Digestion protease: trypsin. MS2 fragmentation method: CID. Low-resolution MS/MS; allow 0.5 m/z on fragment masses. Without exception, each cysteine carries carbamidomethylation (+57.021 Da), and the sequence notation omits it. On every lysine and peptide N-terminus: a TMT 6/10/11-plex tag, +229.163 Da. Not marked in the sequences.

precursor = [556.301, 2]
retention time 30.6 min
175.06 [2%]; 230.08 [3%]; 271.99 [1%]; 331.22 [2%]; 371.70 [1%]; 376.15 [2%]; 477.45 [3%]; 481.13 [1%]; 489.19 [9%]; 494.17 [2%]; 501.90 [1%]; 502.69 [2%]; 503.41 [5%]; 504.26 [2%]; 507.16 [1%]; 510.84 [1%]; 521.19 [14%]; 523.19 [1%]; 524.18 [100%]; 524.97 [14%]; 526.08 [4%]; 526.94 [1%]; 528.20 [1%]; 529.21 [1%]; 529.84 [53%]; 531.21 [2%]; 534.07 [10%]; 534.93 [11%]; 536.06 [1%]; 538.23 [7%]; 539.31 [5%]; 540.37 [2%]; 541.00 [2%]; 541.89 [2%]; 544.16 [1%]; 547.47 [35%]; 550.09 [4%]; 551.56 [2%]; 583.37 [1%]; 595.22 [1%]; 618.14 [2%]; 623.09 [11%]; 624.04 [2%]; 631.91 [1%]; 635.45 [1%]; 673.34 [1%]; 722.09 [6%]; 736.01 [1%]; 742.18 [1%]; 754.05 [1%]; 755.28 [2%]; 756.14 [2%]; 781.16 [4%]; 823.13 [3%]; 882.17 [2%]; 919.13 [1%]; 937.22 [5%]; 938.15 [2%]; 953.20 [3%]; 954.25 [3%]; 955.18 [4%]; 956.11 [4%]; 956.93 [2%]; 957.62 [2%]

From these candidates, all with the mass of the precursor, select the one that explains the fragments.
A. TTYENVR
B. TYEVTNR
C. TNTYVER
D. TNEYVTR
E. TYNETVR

Final answer: B, TYEVTNR. b and y ions that find a matching peak: 5 for A, 10 for B, 4 for C, 5 for D and 7 for E.

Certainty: very strong
Explained peaks: y1 +R 175.06 | y4 +VTN 489.19 | y6 +YE 781.16 | b2 +TY 494.17 | b3 +E 623.09 | b4 +V 722.09 | b5 +T 823.13 | b6 +N 937.22 | parent-H2O++ 547.47 | b3 isotope 624.04 | b6 isotope 938.15